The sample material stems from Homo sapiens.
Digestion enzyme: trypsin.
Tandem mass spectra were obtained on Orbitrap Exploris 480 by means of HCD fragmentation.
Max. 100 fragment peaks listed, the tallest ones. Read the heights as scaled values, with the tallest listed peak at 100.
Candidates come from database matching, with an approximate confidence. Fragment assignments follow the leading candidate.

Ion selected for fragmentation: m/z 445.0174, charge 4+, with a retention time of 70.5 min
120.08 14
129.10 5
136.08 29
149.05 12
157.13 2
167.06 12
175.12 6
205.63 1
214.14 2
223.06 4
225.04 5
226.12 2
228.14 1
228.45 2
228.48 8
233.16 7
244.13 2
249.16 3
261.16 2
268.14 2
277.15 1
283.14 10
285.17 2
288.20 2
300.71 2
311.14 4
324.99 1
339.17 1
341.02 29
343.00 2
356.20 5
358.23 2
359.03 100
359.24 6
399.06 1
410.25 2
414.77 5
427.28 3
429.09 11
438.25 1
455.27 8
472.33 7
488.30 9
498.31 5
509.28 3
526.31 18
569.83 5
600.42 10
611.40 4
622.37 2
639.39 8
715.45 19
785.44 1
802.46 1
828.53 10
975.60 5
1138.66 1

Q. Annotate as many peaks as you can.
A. 175.12 -> y1 | 288.20 -> y2 | 359.24 -> y3 | 472.33 -> y4 | 600.42 -> y5 | 300.71 -> y5^2 | 715.45 -> y6 | 358.23 -> y6^2 | 828.53 -> y7 | 414.77 -> y7^2 | 975.60 -> y8 | 488.30 -> y8^2 | 1138.66 -> y9 | 569.83 -> y9^2 | 285.17 -> b2 | 356.20 -> b3 | 455.27 -> b4 | 228.14 -> b4^2 | 526.31 -> b5 | 639.39 -> b6 | 802.46 -> b7 | 268.14 -> b2-17 | 339.17 -> b3-17 | 438.25 -> b4-17 | 509.28 -> b5-17 | 622.37 -> b6-17 | 785.44 -> b7-17 | 427.28 -> a4 | 498.31 -> a5 | 611.40 -> a6 | 233.16 -> FI-28 internal | 244.13 -> DK internal | 249.16 -> LY-28 internal | 261.16 -> FI internal | 277.15 -> LY internal | 283.14 -> YF-28 internal | 311.14 -> YF internal | 120.08 -> imm(F) | 136.08 -> imm(Y)

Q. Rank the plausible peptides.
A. QRAVALYFIDKLALR (99%)

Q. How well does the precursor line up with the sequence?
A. Against the calculated m/z of 445.0175, the error is -0.3 ppm.

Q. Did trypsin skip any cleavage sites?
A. The peptide has 2, after R2 and K11.

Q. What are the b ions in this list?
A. b2, b3, b4, b5, b6 and b7.